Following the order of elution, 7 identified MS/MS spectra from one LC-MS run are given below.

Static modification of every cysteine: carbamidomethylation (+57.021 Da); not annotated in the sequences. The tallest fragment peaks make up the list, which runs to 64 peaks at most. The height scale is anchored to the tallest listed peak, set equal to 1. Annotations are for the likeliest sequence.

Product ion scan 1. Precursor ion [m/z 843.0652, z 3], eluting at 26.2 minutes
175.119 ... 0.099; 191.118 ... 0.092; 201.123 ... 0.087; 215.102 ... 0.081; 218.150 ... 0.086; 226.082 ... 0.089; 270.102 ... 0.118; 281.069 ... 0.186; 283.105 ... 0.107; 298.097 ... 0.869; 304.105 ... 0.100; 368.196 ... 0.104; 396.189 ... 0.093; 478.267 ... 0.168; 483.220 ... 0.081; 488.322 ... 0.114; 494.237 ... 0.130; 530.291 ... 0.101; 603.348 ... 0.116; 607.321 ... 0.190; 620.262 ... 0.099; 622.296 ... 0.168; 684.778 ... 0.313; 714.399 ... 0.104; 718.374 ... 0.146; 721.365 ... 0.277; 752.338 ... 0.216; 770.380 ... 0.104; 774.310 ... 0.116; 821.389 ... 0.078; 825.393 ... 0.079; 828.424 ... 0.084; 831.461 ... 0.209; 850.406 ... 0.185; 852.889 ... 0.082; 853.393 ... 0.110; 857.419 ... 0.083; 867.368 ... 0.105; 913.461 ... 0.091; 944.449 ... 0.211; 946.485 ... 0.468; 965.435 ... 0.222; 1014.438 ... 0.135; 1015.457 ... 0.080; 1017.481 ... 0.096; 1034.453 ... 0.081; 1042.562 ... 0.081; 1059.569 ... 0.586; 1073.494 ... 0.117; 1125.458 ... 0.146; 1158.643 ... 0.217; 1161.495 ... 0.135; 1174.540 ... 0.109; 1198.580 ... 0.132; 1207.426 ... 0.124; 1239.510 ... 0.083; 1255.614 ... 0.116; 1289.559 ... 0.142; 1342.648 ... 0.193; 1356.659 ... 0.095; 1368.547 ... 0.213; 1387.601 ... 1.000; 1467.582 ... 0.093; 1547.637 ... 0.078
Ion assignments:
- 488.32: y(4)
- 603.35: y(5)
- 718.37: y(6)
- 831.46: y(7)
- 946.49: y(8)
- 1059.57: y(9)
- 530.29: y(9)++
- 1158.64: y(10)
- 494.24: b(5)
- 622.30: b(7)
- 721.37: b(8)
- 850.41: b(9)
- 965.44: b(10)
- 483.22: b(10)++
- 1125.46: b(11)
- 1239.51: b(12)
- 620.26: b(12)++
- 1368.55: b(13)
- 684.78: b(13)++
Interpretation: LGDHAGAVEDCNEVLDLDDKNVK with an M+1 precursor (confidence 99%)
Bond coverage: 14 of 22; Residues whose order the peaks leave open: L1-A5, G6-A7, K20-K23

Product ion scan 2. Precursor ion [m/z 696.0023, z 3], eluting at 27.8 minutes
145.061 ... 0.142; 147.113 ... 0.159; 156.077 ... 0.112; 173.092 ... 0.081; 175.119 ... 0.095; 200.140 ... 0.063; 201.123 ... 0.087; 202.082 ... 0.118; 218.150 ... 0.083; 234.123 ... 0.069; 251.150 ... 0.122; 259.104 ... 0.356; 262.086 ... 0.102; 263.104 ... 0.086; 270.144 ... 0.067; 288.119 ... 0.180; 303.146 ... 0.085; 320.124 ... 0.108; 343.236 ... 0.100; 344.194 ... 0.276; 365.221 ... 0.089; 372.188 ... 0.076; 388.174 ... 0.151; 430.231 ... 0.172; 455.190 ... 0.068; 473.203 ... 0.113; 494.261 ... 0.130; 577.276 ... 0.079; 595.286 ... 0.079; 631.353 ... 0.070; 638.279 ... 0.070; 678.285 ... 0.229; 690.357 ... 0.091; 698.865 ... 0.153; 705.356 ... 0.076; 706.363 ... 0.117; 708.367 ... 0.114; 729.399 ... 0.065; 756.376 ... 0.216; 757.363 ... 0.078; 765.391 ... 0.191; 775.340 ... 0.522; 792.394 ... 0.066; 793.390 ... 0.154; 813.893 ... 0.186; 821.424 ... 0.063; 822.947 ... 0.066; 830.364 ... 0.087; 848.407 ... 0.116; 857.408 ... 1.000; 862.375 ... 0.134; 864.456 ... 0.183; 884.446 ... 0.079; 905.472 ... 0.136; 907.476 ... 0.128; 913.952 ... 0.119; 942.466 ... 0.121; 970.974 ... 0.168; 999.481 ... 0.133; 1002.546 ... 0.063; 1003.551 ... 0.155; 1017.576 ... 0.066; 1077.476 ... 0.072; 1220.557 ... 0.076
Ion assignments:
- 147.11: y(1)
- 218.15: y(2)
- 365.22: y(3)
- 494.26: y(4)
- 884.45: y(7)
- 999.48: y(8)
- 698.87: y(12)++
- 756.38: y(13)++
- 813.89: y(14)++
- 857.41: y(15)++
- 913.95: y(16)++
- 942.47: y(17)++
- 970.97: y(18)++
- 145.06: b(2)
- 202.08: b(3)
- 259.10: b(4)
- 372.19: b(5)
- 200.14: y(2)-H2O
- 201.12: y(2)-NH3
- 690.36: y(12)-NH3++
- 848.41: y(15)-H2O++
- 344.19: a(5)
- 263.10: int. FD
Interpretation: SGGGISDDAGRIDKFDEFAK with an M+1 precursor (confidence 99%)
Bond coverage: 13 of 19; Residues whose order the peaks leave open: S1-G2, A9-I12, K14-D16

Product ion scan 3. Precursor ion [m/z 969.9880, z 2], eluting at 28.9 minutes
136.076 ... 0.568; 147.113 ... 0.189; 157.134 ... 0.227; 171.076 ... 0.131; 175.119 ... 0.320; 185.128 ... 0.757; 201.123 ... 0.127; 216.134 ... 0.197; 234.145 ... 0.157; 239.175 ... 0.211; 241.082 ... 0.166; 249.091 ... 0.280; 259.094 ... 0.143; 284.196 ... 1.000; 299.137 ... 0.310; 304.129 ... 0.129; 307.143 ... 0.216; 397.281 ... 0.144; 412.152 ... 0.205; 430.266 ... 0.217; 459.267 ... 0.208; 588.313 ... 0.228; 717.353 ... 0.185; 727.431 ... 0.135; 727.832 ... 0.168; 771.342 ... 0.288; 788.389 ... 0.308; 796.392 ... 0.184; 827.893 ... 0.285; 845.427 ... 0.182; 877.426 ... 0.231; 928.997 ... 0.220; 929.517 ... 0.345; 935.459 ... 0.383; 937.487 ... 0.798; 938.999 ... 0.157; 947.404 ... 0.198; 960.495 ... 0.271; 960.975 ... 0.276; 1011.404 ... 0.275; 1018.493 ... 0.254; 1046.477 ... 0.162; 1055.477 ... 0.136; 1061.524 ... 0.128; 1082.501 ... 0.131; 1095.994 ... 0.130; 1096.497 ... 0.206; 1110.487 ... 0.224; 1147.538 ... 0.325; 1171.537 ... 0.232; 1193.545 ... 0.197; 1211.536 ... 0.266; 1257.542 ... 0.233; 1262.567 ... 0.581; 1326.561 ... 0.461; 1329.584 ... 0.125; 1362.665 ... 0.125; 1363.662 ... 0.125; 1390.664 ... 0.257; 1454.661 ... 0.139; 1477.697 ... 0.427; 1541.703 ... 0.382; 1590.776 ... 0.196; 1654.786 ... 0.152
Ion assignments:
- 175.12: y(1)
- 459.27: y(4)
- 588.31: y(5)
- 717.35: y(6)
- 788.39: y(7)
- 935.46: y(8)
- 1082.50: y(9)
- 1211.54: y(10)
- 1326.56: y(11)
- 1454.66: y(12)
- 727.83: y(12)++
- 1541.70: y(13)
- 771.34: y(13)++
- 1654.79: y(14)
- 827.89: y(14)++
- 877.43: y(15)++
- 185.13: b(2)
- 284.20: b(3)
- 397.28: b(4)
- 727.43: b(7)
- 1018.49: y(9)-CH4SO
- 1147.54: y(10)-CH4SO
- 1262.57: y(11)-CH4SO
- 1390.66: y(12)-CH4SO
- 1477.70: y(13)-CH4SO
- 1590.78: y(14)-CH4SO
- 845.43: y(15)-CH4SO++
- 157.13: a(2)
- 937.49: p-CH4SO++
- 960.98: p-NH3++
- 201.12: int. LS
- 216.13: int. SK
- 241.08: int. EE-H2O
- 259.09: int. EE
Interpretation: ALVLSKDEM(+15.99)FAEENGLR with an M+1 precursor (confidence 99%)
Bond coverage: 13 of 16; Residues whose order the peaks leave open: A1-L2, N14-L16

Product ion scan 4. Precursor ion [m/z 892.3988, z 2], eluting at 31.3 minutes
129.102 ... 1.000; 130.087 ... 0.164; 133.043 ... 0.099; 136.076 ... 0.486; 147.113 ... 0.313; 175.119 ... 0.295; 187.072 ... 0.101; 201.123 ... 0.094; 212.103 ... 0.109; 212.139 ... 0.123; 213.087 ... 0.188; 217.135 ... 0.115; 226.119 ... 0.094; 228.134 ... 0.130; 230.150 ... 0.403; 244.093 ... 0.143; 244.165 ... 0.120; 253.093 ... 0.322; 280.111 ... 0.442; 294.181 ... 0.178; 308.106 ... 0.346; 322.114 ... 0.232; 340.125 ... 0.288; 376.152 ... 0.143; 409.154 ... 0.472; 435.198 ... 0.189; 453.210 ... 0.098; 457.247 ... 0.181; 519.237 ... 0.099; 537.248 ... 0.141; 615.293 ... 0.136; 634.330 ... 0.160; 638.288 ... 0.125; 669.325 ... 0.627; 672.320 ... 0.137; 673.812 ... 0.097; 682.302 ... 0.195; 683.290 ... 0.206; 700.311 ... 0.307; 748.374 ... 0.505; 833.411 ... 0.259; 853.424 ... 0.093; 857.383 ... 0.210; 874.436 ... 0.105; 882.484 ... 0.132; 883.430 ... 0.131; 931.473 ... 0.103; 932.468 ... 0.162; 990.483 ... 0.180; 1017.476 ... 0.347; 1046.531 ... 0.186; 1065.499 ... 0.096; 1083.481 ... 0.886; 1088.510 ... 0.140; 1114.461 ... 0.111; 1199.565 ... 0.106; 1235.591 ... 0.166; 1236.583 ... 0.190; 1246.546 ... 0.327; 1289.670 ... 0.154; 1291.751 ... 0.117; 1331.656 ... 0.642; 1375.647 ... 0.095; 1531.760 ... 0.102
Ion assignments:
- 147.11: y(1)
- 294.18: y(2)
- 457.25: y(3)
- 669.33: y(5)
- 857.38: y(7)
- 1083.48: y(9)
- 1246.55: y(10)
- 308.11: b(2)
- 409.15: b(3)
- 537.25: b(4)
- 700.31: b(5)
- 1114.46: b(9)
- 129.10: y(1)-H2O
- 130.09: y(1)-NH3
- 519.24: b(4)-H2O
- 682.30: b(5)-H2O
- 683.29: b(5)-NH3
- 133.04: a(1)
- 280.11: a(2)
- 672.32: a(5)
- 376.15: int. PDY
- 136.08: immonium Y
Interpretation: CFTKYPEGMPDYFK with an M+1 precursor (confidence 99%)
Bond coverage: 9 of 13; Residues whose order the peaks leave open: C1-F2, P6-E7, G8-M9, P10-D11

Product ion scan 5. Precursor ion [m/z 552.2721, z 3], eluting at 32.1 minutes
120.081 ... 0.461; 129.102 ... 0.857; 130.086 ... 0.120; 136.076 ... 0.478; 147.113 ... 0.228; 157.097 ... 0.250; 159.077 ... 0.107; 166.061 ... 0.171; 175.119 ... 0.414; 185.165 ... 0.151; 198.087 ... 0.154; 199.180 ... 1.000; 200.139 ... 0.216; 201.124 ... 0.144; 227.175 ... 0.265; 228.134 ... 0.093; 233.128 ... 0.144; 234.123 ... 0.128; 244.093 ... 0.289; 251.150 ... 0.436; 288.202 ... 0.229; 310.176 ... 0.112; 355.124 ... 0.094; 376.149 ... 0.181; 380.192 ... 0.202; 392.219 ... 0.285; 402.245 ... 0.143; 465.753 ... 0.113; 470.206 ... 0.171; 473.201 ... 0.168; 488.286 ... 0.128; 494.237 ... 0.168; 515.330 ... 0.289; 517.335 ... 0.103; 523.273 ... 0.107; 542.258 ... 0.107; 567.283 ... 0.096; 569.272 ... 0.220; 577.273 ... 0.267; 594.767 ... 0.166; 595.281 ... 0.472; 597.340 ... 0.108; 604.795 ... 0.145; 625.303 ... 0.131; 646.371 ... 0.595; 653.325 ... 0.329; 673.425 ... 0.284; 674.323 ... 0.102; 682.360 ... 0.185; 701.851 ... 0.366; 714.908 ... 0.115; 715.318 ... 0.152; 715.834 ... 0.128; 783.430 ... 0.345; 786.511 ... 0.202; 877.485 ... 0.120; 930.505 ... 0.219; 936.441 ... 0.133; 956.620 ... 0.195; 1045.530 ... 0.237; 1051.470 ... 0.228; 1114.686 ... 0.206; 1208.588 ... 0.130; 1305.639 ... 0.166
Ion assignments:
- 147.11: y(1)
- 310.18: y(2)
- 470.21: y(3)
- 569.27: y(4)
- 682.36: y(5)
- 244.09: b(2)
- 129.10: y(1)-H2O
- 130.09: y(1)-NH3
- 355.12: b(3)-H2O
- 136.08: immonium Y
Interpretation: ENEVQEELLVCYK with an M+2 precursor (confidence 90%)
Bond coverage: 6 of 12; Residues whose order the peaks leave open: E1-N2, E3-L8

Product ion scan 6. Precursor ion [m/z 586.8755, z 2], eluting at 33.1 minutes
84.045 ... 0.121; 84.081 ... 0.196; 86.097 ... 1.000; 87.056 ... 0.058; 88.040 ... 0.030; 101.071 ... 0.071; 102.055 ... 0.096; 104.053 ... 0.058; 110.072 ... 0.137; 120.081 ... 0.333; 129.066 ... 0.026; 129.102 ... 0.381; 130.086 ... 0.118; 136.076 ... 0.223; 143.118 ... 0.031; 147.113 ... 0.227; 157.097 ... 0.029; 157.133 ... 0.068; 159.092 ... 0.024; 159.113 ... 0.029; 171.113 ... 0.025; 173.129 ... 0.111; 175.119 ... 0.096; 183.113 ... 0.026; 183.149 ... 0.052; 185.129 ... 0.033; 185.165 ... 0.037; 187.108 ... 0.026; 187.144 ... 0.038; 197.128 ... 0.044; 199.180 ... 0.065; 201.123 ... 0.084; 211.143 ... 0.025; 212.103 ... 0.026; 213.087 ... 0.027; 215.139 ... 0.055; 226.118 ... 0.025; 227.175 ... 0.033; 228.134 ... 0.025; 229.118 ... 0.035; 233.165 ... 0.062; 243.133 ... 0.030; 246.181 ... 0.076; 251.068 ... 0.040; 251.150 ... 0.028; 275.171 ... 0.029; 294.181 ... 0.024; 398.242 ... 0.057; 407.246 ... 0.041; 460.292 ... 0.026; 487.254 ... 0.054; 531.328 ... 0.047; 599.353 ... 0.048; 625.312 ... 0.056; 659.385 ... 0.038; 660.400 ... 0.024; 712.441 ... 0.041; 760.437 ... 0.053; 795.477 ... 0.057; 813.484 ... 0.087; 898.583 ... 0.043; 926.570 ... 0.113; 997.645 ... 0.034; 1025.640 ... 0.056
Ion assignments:
- 147.11: y(1)
- 246.18: y(2)
- 599.35: b(5)
- 712.44: b(6)
- 813.48: b(7)
- 407.25: b(7)++
- 926.57: b(8)
- 1025.64: b(9)
- 129.10: y(1)-H2O
- 130.09: y(1)-NH3
- 795.48: b(7)-H2O
- 398.24: b(7)-H2O++
- 997.65: a(9)
- 84.05: immonium E-H2O
- 84.08: immonium K-NH3
- 86.10: immonium L/I
- 102.06: immonium E
Interpretation: RLESIITLVK with an M+1 precursor (confidence 99%)
Bond coverage: 5 of 9; Residues whose order the peaks leave open: R1-I5

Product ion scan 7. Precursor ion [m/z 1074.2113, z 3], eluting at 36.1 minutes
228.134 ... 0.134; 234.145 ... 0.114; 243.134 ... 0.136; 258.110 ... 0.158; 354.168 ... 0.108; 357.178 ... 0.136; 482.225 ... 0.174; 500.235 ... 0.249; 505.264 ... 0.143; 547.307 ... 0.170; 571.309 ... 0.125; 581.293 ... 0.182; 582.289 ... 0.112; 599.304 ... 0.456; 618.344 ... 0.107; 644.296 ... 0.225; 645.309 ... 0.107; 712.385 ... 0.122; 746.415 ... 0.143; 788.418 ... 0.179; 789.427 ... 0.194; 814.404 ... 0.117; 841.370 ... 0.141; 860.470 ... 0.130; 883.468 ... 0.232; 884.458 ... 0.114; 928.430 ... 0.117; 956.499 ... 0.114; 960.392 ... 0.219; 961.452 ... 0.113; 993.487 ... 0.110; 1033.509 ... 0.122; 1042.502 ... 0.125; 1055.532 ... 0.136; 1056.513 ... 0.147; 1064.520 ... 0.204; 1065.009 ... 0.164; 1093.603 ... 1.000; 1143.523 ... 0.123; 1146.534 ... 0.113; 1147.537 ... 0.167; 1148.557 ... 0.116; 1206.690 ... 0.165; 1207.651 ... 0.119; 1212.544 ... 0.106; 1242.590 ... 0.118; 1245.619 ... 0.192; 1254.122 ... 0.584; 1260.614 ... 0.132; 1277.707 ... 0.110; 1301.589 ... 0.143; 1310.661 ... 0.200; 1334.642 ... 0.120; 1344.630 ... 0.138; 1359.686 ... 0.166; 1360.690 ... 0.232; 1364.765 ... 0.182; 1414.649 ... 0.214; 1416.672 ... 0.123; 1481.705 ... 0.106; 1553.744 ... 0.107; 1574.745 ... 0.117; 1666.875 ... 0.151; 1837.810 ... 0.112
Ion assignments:
- 234.15: y(2)
- 505.26: y(5)
- 618.34: y(6)
- 746.42: y(7)
- 883.47: y(8)
- 1093.60: y(10)
- 547.31: y(10)++
- 1206.69: y(11)
- 1277.71: y(12)
- 1364.77: y(13)
- 1666.88: y(16)
- 1254.12: y(23)++
- 1310.66: y(24)++
- 243.13: b(2)
- 500.24: b(4)
- 599.30: b(5)
- 712.39: b(6)
- 1334.64: b(11)
- 1481.71: b(12)
- 860.47: y(17)-H2O++
- 1245.62: y(23)-NH3++
- 354.17: b(3)-H2O
- 482.23: b(4)-H2O
- 581.29: b(5)-H2O
- 1837.81: b(16)-NH3
- 571.31: a(5)
- 228.13: int. QV
- 258.11: int. EQ
- 357.18: int. EQV
Interpretation: EIEQVIPEHCVFASNTSALPIHQIAEASK with an M+2 precursor (confidence 99%)
Bond coverage: 16 of 28; Residues whose order the peaks leave open: E1-I2, E3-Q4, P7-V11, S14-T16, P20-I21, A25-A27, S28-K29

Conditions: Organism: Pocillopora acuta. Conditions of this sample: material: whole larvae (pool of 10); time: planula larva. Digestion protease: trypsin. Spectra were acquired by HCD fragmentation; the instrument was Q Exactive HF.